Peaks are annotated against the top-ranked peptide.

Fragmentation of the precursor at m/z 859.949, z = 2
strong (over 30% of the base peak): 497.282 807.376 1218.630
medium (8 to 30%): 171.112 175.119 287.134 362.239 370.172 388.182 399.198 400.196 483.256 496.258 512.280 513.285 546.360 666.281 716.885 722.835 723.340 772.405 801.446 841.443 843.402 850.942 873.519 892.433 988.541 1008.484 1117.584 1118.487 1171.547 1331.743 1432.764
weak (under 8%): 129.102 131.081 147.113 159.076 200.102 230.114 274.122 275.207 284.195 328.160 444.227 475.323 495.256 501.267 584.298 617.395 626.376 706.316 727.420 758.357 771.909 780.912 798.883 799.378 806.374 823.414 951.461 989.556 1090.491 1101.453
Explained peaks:
129.102: y1-H2O
131.081: a2
147.113: y1
159.076: b2
275.207: y2
287.134: b3
328.160: internal QQA
362.239: y3
370.172: b4-H2O
388.182: b4
399.198: internal QQAA
475.323: y4
483.256: b5-H2O
501.267: b5
546.360: y5
584.298: b6-H2O
617.395: y6
716.885: y13 2+
771.909: y14-H2O 2+
772.405: y14-NH3 2+
780.912: y14 2+
850.942: precursor-H2O 2+
873.519: y8
988.541: y9
1117.584: y10
1218.630: y11
1432.764: y13
Best candidate: SAQTLTEDQQAALSKK (0.99)
Modified residues: none
Elemental formula: C71H123N21O28
Matched intensity: 38%
Bond coverage: 13 of 15
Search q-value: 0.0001
Stretches of unproven order: S1-A2

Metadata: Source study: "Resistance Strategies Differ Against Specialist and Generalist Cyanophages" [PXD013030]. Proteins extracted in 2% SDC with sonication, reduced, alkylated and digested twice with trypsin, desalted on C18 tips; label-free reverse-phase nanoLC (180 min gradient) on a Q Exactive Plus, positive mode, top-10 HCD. Sample details: organism: Synechococcus; treatment: cyanophage infection. Protein digestion was performed with trypsin. The spectra were recorded with HCD fragmentation.